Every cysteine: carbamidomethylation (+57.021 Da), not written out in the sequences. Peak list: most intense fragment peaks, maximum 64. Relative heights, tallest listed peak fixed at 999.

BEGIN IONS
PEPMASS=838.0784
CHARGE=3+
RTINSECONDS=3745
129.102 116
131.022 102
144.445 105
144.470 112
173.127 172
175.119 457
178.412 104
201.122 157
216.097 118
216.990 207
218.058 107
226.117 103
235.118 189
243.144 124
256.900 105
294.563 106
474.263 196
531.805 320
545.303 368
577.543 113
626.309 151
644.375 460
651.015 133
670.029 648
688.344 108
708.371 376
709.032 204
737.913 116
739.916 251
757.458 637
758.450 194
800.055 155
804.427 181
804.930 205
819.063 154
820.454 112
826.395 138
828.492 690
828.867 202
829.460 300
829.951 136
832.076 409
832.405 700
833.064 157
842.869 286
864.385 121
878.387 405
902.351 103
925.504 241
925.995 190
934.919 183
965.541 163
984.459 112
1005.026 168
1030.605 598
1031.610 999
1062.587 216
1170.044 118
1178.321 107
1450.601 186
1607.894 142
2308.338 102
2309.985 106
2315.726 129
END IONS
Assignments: y1 175.119, y4 474.263, y5 545.303, y6 644.375, y7 757.458, y8 828.492, y9 965.541, y10 1062.587, y10 2+ 531.805, y13 2+ 739.916, y14 1607.894, y14 2+ 804.427, y15 2+ 925.504, y18 3+ 708.371, b11 1450.601, b13 2+ 842.869, b14 2+ 878.387, b15 2+ 934.919, b16 2+ 984.459, parent-H2O 3+ 832.076, parent-NH3 3+ 832.405, int. PH 235.118, y14 2+ M+1 804.930
Putative peptide: [Gln->pyro-Glu]-QYDDGTK[GG]ERPYPHAIVAGIER
Reliability: 99%
Modifications: cyclisation to pyroglutamate on the N-terminus and a diglycine remnant of ubiquitin on K7 | Elemental formula: C110H166N32O36 | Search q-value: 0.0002 | Species: Phaffia rhodozyma | Neutral mass: 2511.213 Da | Residues the ladder does not order: Q1-D3, D4-T6, R9-Y11, G18-E20

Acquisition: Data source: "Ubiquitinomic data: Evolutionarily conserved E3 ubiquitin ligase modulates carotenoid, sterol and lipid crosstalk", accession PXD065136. This sample is of Phaffia rhodozyma origin. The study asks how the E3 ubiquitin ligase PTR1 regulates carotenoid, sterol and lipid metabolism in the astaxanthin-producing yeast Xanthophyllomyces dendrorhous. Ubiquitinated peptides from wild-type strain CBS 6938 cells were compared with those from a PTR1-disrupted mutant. Conditions of this sample: strain: CBS 6938; material: cells; time: 12 h culture; extract: K-ε-GG ubiquitin remnant peptide enrichment. Peptides were produced with trypsin as the protease. Precursors were fragmented using HCD; instrument: Q Exactive HF-X.